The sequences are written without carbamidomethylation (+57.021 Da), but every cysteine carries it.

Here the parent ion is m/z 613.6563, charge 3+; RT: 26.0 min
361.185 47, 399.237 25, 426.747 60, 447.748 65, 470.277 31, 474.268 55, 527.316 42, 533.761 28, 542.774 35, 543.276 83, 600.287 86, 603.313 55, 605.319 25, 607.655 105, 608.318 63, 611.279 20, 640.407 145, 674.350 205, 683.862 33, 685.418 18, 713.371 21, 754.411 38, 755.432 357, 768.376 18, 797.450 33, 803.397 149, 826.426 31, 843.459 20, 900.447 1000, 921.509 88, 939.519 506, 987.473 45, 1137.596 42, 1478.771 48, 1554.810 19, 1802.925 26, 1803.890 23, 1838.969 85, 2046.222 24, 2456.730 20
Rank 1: GKVELLDPSPEAEIGER
Estimated confidence: 99%
Elemental formula: C79H131N21O29; Calculated monoisotopic mass: 1837.9422 Da; Precursor mass error: +2.7 ppm; Share of listed intensity explained: 83%; Cleavages seen: 11 of 16; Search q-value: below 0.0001; Observed mass: 1837.947 Da
Fragment ions:
y3 +GER 361.19
y4 +I 474.27
y5 +E 603.31
y6 +A 674.35
y7 +E 803.40
y8 +P 900.45
y9 +S 987.47
y10 2+ +P 542.77
y11 2+ +D 600.29
y13 2+ +LL 713.37
b5 527.32
b6 +L 640.41
b7 +D 755.43
b8 2+ +P 426.75
b9 +S 939.52
b14 1478.77
y10-H2O 2+ 533.76
b9-H2O 921.51
precursor-H2O 3+ 607.66
precursor 1838.97

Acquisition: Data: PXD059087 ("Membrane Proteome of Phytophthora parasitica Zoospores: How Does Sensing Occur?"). Species: Phytophthora nicotianae. Conditions of this sample: material: zoospore flagella membrane fraction; time: zoospore stage; medium: V8 liquid medium, then 2% water agar for 7 days, zoospores released in water; extract: membrane-enriched (Mem-PER), SDS-PAGE gel band in-gel tryptic digest. Proteolytic enzyme: trypsin. For these measurements the instrument was timsTOF Pro.